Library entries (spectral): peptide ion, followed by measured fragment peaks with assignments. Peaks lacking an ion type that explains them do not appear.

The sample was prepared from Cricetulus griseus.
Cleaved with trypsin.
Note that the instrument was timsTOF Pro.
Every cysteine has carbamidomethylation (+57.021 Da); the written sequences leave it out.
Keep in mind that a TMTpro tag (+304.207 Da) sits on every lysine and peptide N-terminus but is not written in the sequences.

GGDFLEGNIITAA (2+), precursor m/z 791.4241
<peaks>
* m/z: 120.082 relInt: 54 id: imm F
* m/z: 534.290 relInt: 17 id: b3+
* m/z: 681.351 relInt: 96 id: b4+
* m/z: 794.435 relInt: 100 id: b5+
* m/z: 923.480 relInt: 7 id: b6+
* m/z: 980.512 relInt: 14 id: b7+
* m/z: 1066.544 relInt: 9 id: a8+
* m/z: 1076.536 relInt: 4 id: b8-H2O+
* m/z: 1094.547 relInt: 36 id: b8+
* m/z: 1179.632 relInt: 6 id: a9+
* m/z: 1207.638 relInt: 31 id: b9+
* m/z: 1303.672 relInt: 10 id: b10-NH3+
* m/z: 1421.736 relInt: 11 id: b11+
</peaks>
Confidence: 99%

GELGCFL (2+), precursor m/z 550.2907
<peaks>
* m/z: 120.082 relInt: 100 id: imm F
* m/z: 305.215 relInt: 2 id: whole tag
* m/z: 362.236 relInt: 4 id: b1+
* m/z: 463.283 relInt: 9 id: a2+
* m/z: 491.277 relInt: 26 id: b2+
* m/z: 576.366 relInt: 5 id: a3+
* m/z: 586.355 relInt: 1 id: b3-H2O+
* m/z: 604.360 relInt: 16 id: b3+
* m/z: 661.385 relInt: 20 id: b4+
* m/z: 793.419 relInt: 11 id: a5+
* m/z: 821.414 relInt: 4 id: b5+
* m/z: 968.477 relInt: 1 id: b6+
</peaks>
Confidence: 85%
Other candidates: GEIGCFL (10%)

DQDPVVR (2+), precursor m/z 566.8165
<peaks>
* m/z: 175.120 relInt: 27 id: y1+
* m/z: 257.161 relInt: 100 id: y2-NH3+
* m/z: 356.230 relInt: 2 id: y3-NH3+
* m/z: 420.241 relInt: 6 id: b1+
* m/z: 453.282 relInt: 5 id: y4-NH3+
* m/z: 470.308 relInt: 60 id: y4+
* m/z: 530.284 relInt: 2 id: b2-H2O+
* m/z: 548.299 relInt: 3 id: b2+
* m/z: 663.326 relInt: 27 id: b3+
* m/z: 713.396 relInt: 12 id: y6+
* m/z: 760.379 relInt: 4 id: b4+
</peaks>
Confidence: 90%

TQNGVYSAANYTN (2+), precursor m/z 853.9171
<peaks>
* m/z: 136.077 relInt: 100 id: imm Y
* m/z: 379.159 relInt: 5 id: y3-H2O+
* m/z: 406.261 relInt: 3 id: b1+
* m/z: 534.316 relInt: 5 id: b2+
* m/z: 687.380 relInt: 6 id: b4-H2O+
* m/z: 705.383 relInt: 27 id: b4+
* m/z: 787.439 relInt: 7 id: b5-NH3+
* m/z: 804.453 relInt: 96 id: b5+
* m/z: 885.391 relInt: 5 id: y8-H2O+
* m/z: 967.516 relInt: 29 id: b6+
* m/z: 1054.539 relInt: 10 id: b7+
* m/z: 1107.567 relInt: 13 id: b8-H2O+
* m/z: 1125.593 relInt: 4 id: b8+
* m/z: 1196.625 relInt: 9 id: b9+
* m/z: 1310.651 relInt: 3 id: b10+
* m/z: 1473.711 relInt: 23 id: b11+
</peaks>
Confidence: 99%